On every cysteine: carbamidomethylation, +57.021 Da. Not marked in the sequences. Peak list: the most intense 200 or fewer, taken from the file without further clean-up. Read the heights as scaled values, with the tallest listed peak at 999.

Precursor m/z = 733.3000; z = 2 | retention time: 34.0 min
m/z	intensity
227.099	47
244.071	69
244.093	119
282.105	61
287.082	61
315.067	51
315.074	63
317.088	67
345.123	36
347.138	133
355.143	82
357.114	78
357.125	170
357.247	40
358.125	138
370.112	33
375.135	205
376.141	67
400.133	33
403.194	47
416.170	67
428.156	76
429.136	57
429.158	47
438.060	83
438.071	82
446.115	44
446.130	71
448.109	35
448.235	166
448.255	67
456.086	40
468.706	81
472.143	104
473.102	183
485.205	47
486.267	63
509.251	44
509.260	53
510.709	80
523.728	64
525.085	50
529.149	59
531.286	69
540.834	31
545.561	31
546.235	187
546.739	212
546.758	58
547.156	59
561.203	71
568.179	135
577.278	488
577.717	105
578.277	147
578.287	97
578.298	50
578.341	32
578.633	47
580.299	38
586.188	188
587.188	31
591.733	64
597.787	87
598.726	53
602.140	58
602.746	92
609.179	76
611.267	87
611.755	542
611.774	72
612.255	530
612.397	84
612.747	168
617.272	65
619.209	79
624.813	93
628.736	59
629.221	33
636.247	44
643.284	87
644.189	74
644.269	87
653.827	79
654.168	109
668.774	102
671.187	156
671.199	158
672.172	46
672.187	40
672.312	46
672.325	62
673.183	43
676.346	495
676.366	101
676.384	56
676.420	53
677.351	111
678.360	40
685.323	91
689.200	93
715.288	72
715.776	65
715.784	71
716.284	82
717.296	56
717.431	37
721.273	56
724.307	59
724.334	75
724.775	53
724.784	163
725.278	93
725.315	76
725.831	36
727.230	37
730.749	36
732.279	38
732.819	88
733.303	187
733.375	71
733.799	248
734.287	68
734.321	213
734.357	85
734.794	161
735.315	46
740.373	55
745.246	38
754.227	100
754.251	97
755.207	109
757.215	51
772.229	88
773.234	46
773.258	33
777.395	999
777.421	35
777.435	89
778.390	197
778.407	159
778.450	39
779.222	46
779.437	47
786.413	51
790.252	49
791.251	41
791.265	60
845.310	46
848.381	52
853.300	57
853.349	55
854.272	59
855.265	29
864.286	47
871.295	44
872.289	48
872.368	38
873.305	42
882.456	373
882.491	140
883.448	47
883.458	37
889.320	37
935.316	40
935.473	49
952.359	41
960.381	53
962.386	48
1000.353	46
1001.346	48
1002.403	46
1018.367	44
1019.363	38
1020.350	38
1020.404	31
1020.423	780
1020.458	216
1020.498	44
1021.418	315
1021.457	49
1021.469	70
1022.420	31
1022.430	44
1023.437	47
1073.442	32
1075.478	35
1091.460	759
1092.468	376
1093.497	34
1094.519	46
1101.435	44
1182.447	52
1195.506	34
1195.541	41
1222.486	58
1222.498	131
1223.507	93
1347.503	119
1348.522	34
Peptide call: ENMAY(+79.97)TVECLR (near certain)
Share of listed intensity explained: 45% | Source protein: Cytochrome b-c1 complex subunit 2, mitochondrial (UQCRC2, P22695) | Species: Homo sapiens | Observed mass: 1464.585 Da | Residues whose order the peaks leave open: C9-R11
Peak assignments:
| m/z | ion |
|---|---|
| 244.093 | b2 |
| 287.082 | internal-AY(+79.97)-CO |
| 315.074 | internal-AY(+79.97) |
| 347.138 | a3 |
| 357.125 | b3-H2O |
| 375.135 | b3 |
| 376.141 | b3 isotope |
| 428.156 | b4-H2O |
| 446.115 | internal-MAY(+79.97) |
| 448.235 | y3 |
| 546.235 | y8 2+ |
| 546.739 | y8 2+ isotope |
| 577.278 | y4 |
| 578.277 | y4 isotope |
| 578.287 | y4 isotope |
| 602.746 | y9-H2O 2+ |
| 611.755 | y9 2+ |
| 612.255 | y9 2+ isotope |
| 668.774 | y10 2+ |
| 671.187 | b5-H2O |
| 672.172 | b5-NH3 |
| 672.187 | b5-H2O isotope |
| 676.346 | y5 |
| 689.200 | b5 |
| 724.784 | parent-NH3 2+ |
| 733.303 | parent 2+ |
| 733.799 | parent 2+ isotope |
| 777.395 | y6 |
| 790.252 | b6 |
| 791.251 | b6 isotope |
| 872.289 | b7-NH3 |
| 889.320 | b7 |
| 1000.353 | b8-H2O |
| 1018.367 | b8 |
| 1019.363 | b8 isotope |
| 1020.423 | y7 |
| 1021.418 | y7 isotope |
| 1022.420 | y7 2nd isotope |
| 1073.442 | y8-H2O |
| 1091.460 | y8 |
| 1092.468 | y8 isotope |
| 1222.498 | y9 |
| 1223.507 | y9 isotope |

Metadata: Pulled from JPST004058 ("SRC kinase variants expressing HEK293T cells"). The sample originates from Homo sapiens. Sample details: strain: HEK293T; material: cell lysate; extract: TiO2 phosphopeptide enrichment. The peptides result from digestion with trypsin.